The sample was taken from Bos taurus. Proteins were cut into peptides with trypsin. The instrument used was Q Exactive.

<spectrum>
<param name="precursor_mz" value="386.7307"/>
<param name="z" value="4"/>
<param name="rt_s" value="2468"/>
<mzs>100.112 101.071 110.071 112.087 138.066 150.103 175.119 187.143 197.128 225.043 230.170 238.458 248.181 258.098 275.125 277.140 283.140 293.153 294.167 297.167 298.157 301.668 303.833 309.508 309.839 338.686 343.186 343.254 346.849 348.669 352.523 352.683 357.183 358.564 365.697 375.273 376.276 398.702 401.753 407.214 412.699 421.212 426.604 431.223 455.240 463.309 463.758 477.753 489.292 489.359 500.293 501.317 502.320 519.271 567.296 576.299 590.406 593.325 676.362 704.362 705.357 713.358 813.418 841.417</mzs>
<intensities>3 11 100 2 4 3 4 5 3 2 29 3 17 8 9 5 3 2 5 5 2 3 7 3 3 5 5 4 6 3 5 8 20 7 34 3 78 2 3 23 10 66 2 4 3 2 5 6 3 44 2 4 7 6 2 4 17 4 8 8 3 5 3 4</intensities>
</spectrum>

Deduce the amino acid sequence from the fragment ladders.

Neutral mass 1542.894 Da (precursor m/z 386.7307, 4+).

Here is the y series, read from the C-terminus and starting from water plus a proton (19.018):
y1 376.276: +357.258 = K(+229.16)
y2 489.359: +113.083 = L/I
y3 590.406: +101.047 = T
Interval from the last y ion to the full peptide (MH+): 953.49 = residues not identified by this step

The b ions, taken from the N-terminus, build up from a proton (1.007):
b2 275.125: +274.118 = possibly H + H
b3 431.223: +156.098 = R
b? 713.358: +282.135 = residues not identified by this step
b? 841.417: +128.059 = Q

Across the two ladders, b 841.417 to the complement of y 590.406: 113.09 = L/I

That gives <274.118>R<282.135>QLTLK(tmt); these steps do not settle the rest. L stands for leucine or isoleucine, which have the same mass.

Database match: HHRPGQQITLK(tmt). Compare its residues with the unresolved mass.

- HH: calculated 274.118, observed 274.118
- PGQ: calculated 282.133, observed 282.135
Its calculated mass is 1542.895 Da, and the precursor gives 1542.894.

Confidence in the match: 0.99
Labelled peaks:
110.071: H immonium
376.276: y1
421.212: b7 2+
489.359: y2
230.170: intact tag
357.183: b6 2+
590.406: y3
101.071: Q immonium
412.699: b7-NH3 2+
275.125: b2
519.271: b9-H2O 2+
477.753: b8 2+
294.167: int. HR
713.358: b6
352.523: b9 3+
841.417: b7
138.066: b2 2+
431.223: b3
348.669: b6-NH3 2+
238.458: b6 3+
283.140: int. PGQ
813.418: a7
293.153: b5 2+
112.087: R-NH3 immonium